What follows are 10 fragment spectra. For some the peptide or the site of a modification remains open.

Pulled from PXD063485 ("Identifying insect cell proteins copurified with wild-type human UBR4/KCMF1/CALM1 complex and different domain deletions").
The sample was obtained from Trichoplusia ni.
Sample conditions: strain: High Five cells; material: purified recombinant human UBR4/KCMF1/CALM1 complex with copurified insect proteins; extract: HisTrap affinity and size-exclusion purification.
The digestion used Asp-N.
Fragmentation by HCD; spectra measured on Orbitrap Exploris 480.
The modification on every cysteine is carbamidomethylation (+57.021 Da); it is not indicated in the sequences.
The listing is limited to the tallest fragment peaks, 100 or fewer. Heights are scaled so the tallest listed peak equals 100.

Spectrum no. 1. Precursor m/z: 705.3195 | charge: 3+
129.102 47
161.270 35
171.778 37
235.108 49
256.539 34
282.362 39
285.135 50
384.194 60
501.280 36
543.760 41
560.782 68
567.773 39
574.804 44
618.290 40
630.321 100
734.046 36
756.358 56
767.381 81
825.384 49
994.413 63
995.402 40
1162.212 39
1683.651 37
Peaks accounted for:
  501.280 y5
  630.321 y6
  767.381 y7
  384.194 y7^2+
  560.782 y10^2+
  994.413 b9
  235.108 a2
  285.135 internal FH
Call: DFGFHFGGEPQQHETPRGA
ID confidence: 60%
Could also be: another sequence or form (prob. 40%)

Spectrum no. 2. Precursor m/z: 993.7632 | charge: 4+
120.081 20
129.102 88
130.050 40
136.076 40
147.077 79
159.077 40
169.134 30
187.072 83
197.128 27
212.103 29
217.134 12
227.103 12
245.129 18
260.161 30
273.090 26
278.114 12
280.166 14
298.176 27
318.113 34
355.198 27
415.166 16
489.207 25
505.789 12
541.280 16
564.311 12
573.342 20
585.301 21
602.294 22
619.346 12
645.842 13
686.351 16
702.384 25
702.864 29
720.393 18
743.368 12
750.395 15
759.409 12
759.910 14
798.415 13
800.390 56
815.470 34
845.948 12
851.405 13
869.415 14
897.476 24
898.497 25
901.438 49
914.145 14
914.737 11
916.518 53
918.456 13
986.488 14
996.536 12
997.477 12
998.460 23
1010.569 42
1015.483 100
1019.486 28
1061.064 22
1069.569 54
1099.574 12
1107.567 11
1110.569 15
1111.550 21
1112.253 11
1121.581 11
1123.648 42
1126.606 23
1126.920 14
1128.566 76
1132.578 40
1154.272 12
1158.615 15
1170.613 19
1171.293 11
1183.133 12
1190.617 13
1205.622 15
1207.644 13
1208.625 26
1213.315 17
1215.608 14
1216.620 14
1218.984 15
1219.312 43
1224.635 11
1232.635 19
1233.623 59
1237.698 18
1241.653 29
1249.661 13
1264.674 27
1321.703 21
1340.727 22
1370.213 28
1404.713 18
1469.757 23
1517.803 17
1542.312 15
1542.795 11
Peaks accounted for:
  147.077 y1
  260.161 y2
  585.301 y5
  686.351 y6
  743.368 y7
  800.390 y8
  901.438 y9
  1015.483 y10
  1128.566 y11
  1241.653 y12
  1340.727 y13
  1469.757 y14
  1069.569 y19^2+
  1183.133 y21^2+
  1264.674 y22^2+
  1370.213 y24^2+
  1218.984 y32^3+
  187.072 b2
  318.113 b3
  415.166 b4
  1019.486 b9
  1132.578 b10
  1233.623 b11
  130.050 y1-NH3
  997.477 y10-H2O
  998.460 y10-NH3
  1110.569 y11-H2O
  1111.550 y11-NH3
  1224.635 y12-NH3
  1061.064 y19-NH3^2+
  1215.608 b11-H2O
  159.077 a2
  1205.622 a11
  169.134 internal PV-CO
  197.128 internal PV
  212.103 internal PN
  227.103 internal PE
  278.114 internal NY
  280.166 internal PVT-H2O
  298.176 internal PVT
  355.198 internal PEK
  489.207 internal PNYN
  541.280 internal PEKW
  573.342 internal PVTFK
  602.294 internal PNYNL
  702.384 internal PVTFKE
  798.415 internal PEKWKE
  120.081 immonium F
  136.076 immonium Y
  1216.620 b11-H2O M+1
  1219.312 y32^3+ M+1
Call: DAMPVTFKEITPNYNLPEKWKEVILNTGGTHSTLQ
ID confidence: 99%
Could also be: none
Monoisotopic mass: 3971.0139 Da
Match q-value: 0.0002
Taxon: Trichoplusia ni

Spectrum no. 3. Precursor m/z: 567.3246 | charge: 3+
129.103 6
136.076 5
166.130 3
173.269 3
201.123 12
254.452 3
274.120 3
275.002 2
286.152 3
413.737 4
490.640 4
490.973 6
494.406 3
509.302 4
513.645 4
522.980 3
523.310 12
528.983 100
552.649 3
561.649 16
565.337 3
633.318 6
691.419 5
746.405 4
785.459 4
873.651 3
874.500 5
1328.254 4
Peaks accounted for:
  633.318 y5
  746.405 y6
  874.500 y7
  565.337 y9^2+
  528.983 y12^3+
  286.152 b4^2+
  413.737 b6^2+
  691.419 y11-NH3^2+
  274.120 a2
  561.649 p-NH3^3+
Call: DWRLVRKLLERTD
ID confidence: 90%
Could also be: none
Monoisotopic mass: 1698.9529 Da
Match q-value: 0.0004
Taxon: Trichoplusia ni

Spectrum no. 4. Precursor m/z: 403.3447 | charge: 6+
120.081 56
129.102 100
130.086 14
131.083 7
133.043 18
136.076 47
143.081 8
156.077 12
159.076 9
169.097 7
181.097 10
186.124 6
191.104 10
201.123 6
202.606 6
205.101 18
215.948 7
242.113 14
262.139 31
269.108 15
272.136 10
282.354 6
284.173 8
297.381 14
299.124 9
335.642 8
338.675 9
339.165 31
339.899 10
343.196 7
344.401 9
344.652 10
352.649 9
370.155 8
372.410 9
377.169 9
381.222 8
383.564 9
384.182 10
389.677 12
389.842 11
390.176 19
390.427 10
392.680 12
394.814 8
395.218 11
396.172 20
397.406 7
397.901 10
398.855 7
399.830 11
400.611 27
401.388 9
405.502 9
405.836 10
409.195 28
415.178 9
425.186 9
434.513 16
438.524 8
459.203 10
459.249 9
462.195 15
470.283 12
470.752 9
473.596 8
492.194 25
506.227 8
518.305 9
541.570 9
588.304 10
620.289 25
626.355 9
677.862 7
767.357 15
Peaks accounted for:
  262.139 y2
  377.169 y3
  492.194 y4
  620.289 y5
  767.357 y6
  384.182 y6^2+
  272.136 b2
  409.195 b3
  205.101 b3^2+
  459.203 b7^2+
  405.502 b9^3+
  434.513 b10^3+
  129.102 y1-H2O
  130.086 y1-NH3
  392.680 p-CH4SO^6+
  506.227 internal FKDD
  120.081 immonium F
  133.043 immonium C(cam)
  136.076 immonium Y
  405.836 b9^3+ M+1
Call: DRHYCGKCHSTM(+15.99)VFKDDDK
ID confidence: 99%
Could also be: none
Monoisotopic mass: 2414.0202 Da
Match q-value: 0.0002

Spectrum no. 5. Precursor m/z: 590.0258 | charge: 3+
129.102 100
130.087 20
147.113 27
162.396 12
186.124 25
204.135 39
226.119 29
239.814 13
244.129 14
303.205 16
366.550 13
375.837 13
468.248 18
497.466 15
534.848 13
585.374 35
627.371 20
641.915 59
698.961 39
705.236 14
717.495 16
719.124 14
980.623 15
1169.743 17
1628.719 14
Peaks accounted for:
  147.113 y1
  204.135 y2
  303.205 y3
  534.848 y10^2+
  1169.743 y11
  585.374 y11^2+
  641.915 y12^2+
  627.371 b11^2+
  129.102 y1-H2O
  130.087 y1-NH3
  186.124 y2-H2O
  468.248 b4-H2O
  244.129 internal DK
Call: (+42.01)-SDKLLTLGQRVIVVGK
ID confidence: 90%
Could also be: none
Monoisotopic mass: 1767.0618 Da
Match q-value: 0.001
Taxon: Trichoplusia ni

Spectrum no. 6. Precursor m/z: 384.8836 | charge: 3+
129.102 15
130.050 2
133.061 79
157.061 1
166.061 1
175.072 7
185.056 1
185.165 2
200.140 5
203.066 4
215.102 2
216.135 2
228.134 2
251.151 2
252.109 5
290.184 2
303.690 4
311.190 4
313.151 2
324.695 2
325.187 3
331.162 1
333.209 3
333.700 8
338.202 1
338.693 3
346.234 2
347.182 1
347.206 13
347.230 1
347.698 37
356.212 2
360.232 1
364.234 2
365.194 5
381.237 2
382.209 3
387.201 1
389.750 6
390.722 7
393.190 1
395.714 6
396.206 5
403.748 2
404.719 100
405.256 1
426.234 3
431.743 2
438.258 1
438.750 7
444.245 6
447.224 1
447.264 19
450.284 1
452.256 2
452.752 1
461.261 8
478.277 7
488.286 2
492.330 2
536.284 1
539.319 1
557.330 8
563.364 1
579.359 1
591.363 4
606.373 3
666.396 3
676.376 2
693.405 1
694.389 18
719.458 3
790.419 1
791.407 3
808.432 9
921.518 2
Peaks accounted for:
  133.061 y1
  203.066 b2
  331.162 b3
  444.245 b4
  557.330 b5
  694.389 b6
  347.698 b6^2+
  808.432 b7
  404.719 b7^2+
  921.518 b8
  461.261 b8^2+
  215.102 y2-NH3
  185.056 b2-H2O
  313.151 b3-H2O
  426.234 b4-H2O
  539.319 b5-H2O
  676.376 b6-H2O
  338.693 b6-H2O^2+
  790.419 b7-H2O
  791.407 b7-NH3
  395.714 b7-H2O^2+
  396.206 b7-NH3^2+
  452.256 b8-H2O^2+
  452.752 b8-NH3^2+
  175.072 a2
  666.396 a6
  200.140 internal NL-CO
  216.135 internal SK
  228.134 internal NL
  251.151 internal IH
  252.109 internal HN
  364.234 internal LIH
  365.194 internal IHN
  478.277 internal LIHN
  492.330 internal KLIH
Call: DSKLIHNLVN
ID confidence: 99%
Could also be: none
Monoisotopic mass: 1151.6299 Da
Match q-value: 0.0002

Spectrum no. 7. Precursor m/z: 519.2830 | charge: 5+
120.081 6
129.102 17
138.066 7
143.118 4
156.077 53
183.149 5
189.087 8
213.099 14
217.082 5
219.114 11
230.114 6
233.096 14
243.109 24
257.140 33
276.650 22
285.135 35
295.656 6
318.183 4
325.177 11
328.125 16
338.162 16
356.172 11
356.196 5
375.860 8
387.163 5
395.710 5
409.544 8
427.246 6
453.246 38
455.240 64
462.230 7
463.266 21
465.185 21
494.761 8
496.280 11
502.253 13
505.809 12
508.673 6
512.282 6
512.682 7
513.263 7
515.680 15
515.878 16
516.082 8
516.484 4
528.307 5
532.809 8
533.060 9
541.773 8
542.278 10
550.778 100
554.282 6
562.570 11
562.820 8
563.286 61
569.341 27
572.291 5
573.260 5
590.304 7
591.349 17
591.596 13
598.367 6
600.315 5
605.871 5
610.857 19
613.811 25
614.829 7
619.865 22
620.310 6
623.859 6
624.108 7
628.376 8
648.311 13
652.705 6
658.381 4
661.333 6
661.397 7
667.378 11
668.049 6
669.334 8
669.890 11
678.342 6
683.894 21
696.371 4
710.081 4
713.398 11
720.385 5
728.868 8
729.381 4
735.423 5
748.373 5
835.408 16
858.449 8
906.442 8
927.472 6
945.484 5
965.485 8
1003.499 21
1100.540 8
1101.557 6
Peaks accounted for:
  156.077 y1
  213.099 y2
  328.125 y3
  465.185 y4
  233.096 y4^2+
  563.286 y10^2+
  375.860 y10^3+
  613.811 y11^2+
  409.544 y11^3+
  496.280 y22^5+
  387.163 b3
  463.266 b8^2+
  569.341 b10^2+
  619.865 b11^2+
  683.894 b12^2+
  667.378 b18^3+
  710.081 b19^3+
  138.066 y1-H2O
  554.282 y10-H2O^2+
  669.334 y12-NH3^2+
  610.857 b11-H2O^2+
  515.680 p-H2O^5+
  515.878 p-NH3^5+
  516.082 p-NH3^5+ M+1
Call: DRDVGRLLIVTQTPARAHKHDGH
ID confidence: 99%
Could also be: none
Monoisotopic mass: 2591.3793 Da
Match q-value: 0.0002
Taxon: Trichoplusia ni

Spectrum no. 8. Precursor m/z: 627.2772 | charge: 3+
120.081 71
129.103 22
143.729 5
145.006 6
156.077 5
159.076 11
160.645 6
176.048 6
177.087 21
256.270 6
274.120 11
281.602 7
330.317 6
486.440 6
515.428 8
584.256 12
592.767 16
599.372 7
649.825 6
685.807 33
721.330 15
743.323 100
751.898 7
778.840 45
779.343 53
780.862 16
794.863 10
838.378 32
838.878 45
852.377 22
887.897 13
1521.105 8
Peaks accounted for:
  177.087 y2
  685.807 b11^2+
  743.323 b12^2+
  778.840 b13^2+
  852.377 b14^2+
  887.897 b15^2+
  159.076 y2-H2O
  780.862 y14-H2O^2+
  274.120 a2
  120.081 immonium F
  779.343 b13^2+ M+1
Call: DWPERERSAENDAFAS
ID confidence: 90%
Could also be: none
Monoisotopic mass: 1878.8133 Da
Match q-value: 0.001
Taxon: Trichoplusia ni

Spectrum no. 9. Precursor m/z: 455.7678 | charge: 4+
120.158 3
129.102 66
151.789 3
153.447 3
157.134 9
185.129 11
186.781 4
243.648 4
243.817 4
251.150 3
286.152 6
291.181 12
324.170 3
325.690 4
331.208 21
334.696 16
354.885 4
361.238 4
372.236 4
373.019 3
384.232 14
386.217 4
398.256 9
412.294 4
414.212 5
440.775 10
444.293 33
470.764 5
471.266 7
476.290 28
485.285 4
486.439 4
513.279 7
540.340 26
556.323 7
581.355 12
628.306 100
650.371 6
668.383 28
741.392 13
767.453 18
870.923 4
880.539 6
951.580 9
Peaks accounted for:
  331.208 y3
  444.293 y4
  581.355 y5
  291.181 y5^2+
  668.383 y6
  334.696 y6^2+
  767.453 y7
  384.232 y7^2+
  880.539 y8
  440.775 y8^2+
  951.580 y9
  476.290 y9^2+
  540.340 y10^2+
  398.256 y11^3+
  286.152 b2
  414.212 b3
  513.279 b4
  628.306 b5
  741.392 b6
  470.764 b8^2+
  650.371 y6-H2O
  325.690 y6-H2O^2+
  386.217 a3
  485.285 a4
  157.134 internal AL-CO
  185.129 internal AL
  251.150 internal HI
  324.170 internal VSH
  412.294 internal KALV
Call: (+42.01)-SRQVDIKALVSHIVRG
ID confidence: 99%
Could also be: none
Monoisotopic mass: 1819.0428 Da
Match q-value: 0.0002
Taxon: Trichoplusia ni

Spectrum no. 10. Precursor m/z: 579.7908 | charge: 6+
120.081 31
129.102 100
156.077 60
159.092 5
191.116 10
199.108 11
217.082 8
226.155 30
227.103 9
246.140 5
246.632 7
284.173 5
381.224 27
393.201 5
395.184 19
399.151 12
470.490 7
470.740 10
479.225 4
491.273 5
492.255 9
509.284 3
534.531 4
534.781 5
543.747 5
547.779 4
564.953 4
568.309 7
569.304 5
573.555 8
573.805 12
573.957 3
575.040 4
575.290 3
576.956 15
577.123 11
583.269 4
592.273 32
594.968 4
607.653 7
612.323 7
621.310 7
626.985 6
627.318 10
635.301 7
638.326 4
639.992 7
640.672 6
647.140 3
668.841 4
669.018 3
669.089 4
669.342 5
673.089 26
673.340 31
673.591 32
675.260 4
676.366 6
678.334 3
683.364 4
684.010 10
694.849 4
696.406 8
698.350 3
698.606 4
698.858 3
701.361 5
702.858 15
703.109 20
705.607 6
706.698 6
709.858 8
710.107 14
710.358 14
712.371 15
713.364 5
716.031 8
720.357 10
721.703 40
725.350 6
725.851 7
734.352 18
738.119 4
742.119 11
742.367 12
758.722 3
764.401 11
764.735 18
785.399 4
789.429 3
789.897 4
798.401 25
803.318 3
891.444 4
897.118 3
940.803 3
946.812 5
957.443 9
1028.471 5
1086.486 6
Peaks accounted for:
  156.077 y1
  284.173 y2
  381.224 y3
  191.116 y3^2+
  509.284 y4
  638.326 y5
  785.399 y6
  393.201 y6^2+
  957.443 y8
  479.225 y8^2+
  1086.486 y9
  543.747 y9^2+
  592.273 y10^2+
  395.184 y10^3+
  891.444 y15^2+
  626.985 y16^3+
  635.301 b10^2+
  734.352 b12^2+
  798.401 b13^2+
  564.953 b14^3+
  607.653 b15^3+
  684.010 b17^3+
  721.703 b18^3+
  764.401 b19^3+
  897.118 b23^3+
  491.273 y4-H2O
  492.255 y4-NH3
  246.632 y4-NH3^2+
  583.269 y10-H2O^2+
  725.350 b12-H2O^2+
  217.082 a2
  576.956 p-NH3^6+
  199.108 internal TP
  226.155 internal KP
  227.103 internal PE
  399.151 internal PEGD
  568.309 internal PKDNL
  675.260 internal PEGDFE
  696.406 internal PKDNLK
  120.081 immonium F
  159.092 immonium W
  577.123 p-NH3^6+ M+1
  627.318 y16^3+ M+1
  725.851 b12-H2O^2+ M+1
  764.735 b19^3+ M+1
Call: DEWRPAERQTPTKPKDNLKPEGDFEQPKH
ID confidence: 99%
Could also be: none
Monoisotopic mass: 3472.7124 Da
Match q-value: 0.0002
Taxon: Trichoplusia ni